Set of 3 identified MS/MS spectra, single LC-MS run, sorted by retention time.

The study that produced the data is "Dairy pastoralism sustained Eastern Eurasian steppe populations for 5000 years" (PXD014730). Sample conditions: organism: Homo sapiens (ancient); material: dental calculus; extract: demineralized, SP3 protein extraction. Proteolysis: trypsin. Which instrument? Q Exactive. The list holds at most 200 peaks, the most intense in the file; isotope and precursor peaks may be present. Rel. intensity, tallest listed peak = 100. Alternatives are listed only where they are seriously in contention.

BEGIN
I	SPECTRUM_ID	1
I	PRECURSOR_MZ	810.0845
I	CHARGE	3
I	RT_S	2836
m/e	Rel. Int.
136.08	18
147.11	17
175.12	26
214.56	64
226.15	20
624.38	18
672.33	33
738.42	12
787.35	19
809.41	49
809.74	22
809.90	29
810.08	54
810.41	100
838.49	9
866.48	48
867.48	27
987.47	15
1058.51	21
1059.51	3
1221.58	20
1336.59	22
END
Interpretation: RLPSAVNQPKDYASIDAAPEER as its M+1 isotope
Confidence in the match: probable, 90%
Other candidates: nothing close
Mods: none
Chemical formula: C104H167N31O36
Explained intensity: 75%
Backbone bonds with an ion: 10 of 21
Neutral mass: 2427.232 Da (M+1 peak)
Residues whose order the peaks leave open: R1-V6, P9-K10, S14-I15, A17-E21
Matched peaks:
m/z 136.08: Imm-Y
m/z 175.12: y1
m/z 226.15: internal-PK
m/z 624.38: b6
m/z 672.33: y6
m/z 738.42: b7
m/z 787.35: y7
m/z 809.74: precursor+++
m/z 810.08: precursor+++ iso1
m/z 810.41: precursor+++ iso2
m/z 838.49: a8
m/z 866.48: b8
m/z 867.48: b8 iso1
m/z 987.47: y9
m/z 1058.51: y10
m/z 1059.51: y10 iso1
m/z 1221.58: y11
m/z 1336.59: y12

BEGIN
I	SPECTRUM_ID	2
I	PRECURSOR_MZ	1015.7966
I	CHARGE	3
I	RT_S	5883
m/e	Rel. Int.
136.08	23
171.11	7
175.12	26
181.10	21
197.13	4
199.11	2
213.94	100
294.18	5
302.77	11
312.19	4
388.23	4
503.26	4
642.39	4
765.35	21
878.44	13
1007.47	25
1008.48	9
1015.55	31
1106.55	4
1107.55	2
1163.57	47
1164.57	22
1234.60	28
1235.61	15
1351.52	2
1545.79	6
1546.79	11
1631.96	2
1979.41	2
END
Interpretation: AAEGTAM[Oxidation]ELDDC[Carbamidomethyl]AFPTLAGVEIFDDVNR as its M+2 isotope
Confidence in the match: probable, 90%
Other candidates: nothing close
Mods: oxidation on M7 and carbamidomethylation on C12
Chemical formula: C129H199N33O48S2
Explained intensity: 61%
Backbone bonds with an ion: 11 of 27
Neutral mass: 3044.368 Da (M+2 peak)
Residues whose order the peaks leave open: A1-A13, P15-L17, F23-D24, V26-N27
Matched peaks:
m/z 171.11: internal-PT-CO
m/z 175.12: y1
m/z 181.10: internal-PT-H2O
m/z 199.11: internal-PT
m/z 294.18: internal-PTL-H2O
m/z 312.19: internal-PTL
m/z 388.23: y3
m/z 503.26: y4
m/z 765.35: y6
m/z 878.44: y7
m/z 1007.47: y8
m/z 1008.48: y8 iso1
m/z 1106.55: y9
m/z 1107.55: y9 iso1
m/z 1163.57: y10
m/z 1164.57: y10 iso1
m/z 1234.60: y11
m/z 1235.61: y11 iso1
m/z 1351.52: b13
m/z 1545.79: y14
m/z 1546.79: y14 iso1

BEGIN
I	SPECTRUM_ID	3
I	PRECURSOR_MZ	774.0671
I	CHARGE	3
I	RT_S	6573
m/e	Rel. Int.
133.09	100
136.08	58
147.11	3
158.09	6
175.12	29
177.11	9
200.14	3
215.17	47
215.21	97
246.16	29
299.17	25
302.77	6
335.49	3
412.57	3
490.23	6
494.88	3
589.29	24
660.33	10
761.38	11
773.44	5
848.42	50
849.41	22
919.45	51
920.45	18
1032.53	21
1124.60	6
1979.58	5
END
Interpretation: NAIANILVEEGYIASTAVEDAR as its M+1 isotope
Confidence in the match: confident, 98%
Other candidates: nothing close
Mods: none
Chemical formula: C100H163N27O36
Explained intensity: 57%
Backbone bonds with an ion: 11 of 21
Neutral mass: 2319.179 Da (M+1 peak)
Residues whose order the peaks leave open: N1-I3, A4-G11, E19-D20
Matched peaks:
m/z 136.08: Imm-Y
m/z 158.09: a2
m/z 175.12: y1
m/z 246.16: y2
m/z 299.17: b3
m/z 490.23: y4
m/z 589.29: y5
m/z 660.33: y6
m/z 761.38: y7
m/z 848.42: y8
m/z 849.41: y8 iso1
m/z 919.45: y9
m/z 920.45: y9 iso1
m/z 1032.53: y10
m/z 1124.60: b11